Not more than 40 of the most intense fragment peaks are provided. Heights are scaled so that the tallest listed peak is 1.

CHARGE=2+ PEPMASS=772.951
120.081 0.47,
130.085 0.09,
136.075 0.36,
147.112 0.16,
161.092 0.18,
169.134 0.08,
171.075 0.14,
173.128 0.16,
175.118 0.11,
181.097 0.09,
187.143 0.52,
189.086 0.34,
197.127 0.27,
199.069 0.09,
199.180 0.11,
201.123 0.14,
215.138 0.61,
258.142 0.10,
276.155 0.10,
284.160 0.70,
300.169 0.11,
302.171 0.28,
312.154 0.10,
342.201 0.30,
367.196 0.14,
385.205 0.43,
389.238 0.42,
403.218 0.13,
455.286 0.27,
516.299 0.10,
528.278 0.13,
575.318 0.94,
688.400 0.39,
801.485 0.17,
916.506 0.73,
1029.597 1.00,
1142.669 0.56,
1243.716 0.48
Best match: TSLTLLDLIWLEK
Estimated confidence: 99%
Calculated monoisotopic mass: 1543.8861 Da; Intensity explained: 87%; Backbone bonds with an ion: 11 of 12; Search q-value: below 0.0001; Observed mass: 1543.887 Da; Stretches of unproven order: T1-S2
Fragment annotation: 1029.597 = y(8), 575.318 = y(4), 916.506 = y(7), 284.160 = b(3)-H2O, 215.138 = internal-LT, 1142.669 = y(9), 187.143 = internal-LT-CO, 1243.716 = y(10), 385.205 = b(4)-H2O, 389.238 = y(3), 688.400 = y(5), 189.086 = b(2), 342.201 = internal-LLD, 302.171 = b(3), 197.127 = internal-LT-H2O, 455.286 = internal-LLDL, 161.092 = a(2), 801.485 = y(6), 147.112 = y(1), 173.128 = internal-SL-CO, 171.075 = b(2)-H2O, 201.123 = internal-SL, 528.278 = internal-DLIW, 403.218 = b(4), 300.169 = internal-IW, 516.299 = b(5), 258.142 = y(2)-H2O, 276.155 = y(2), 130.085 = y(1)-NH3

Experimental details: The sample was obtained from Mus musculus. Sample conditions: material: inferior vena cava tissue; time: postoperative day 7. The proteins had been digested by trypsin. Measurements were performed with Q Exactive HF as the instrument.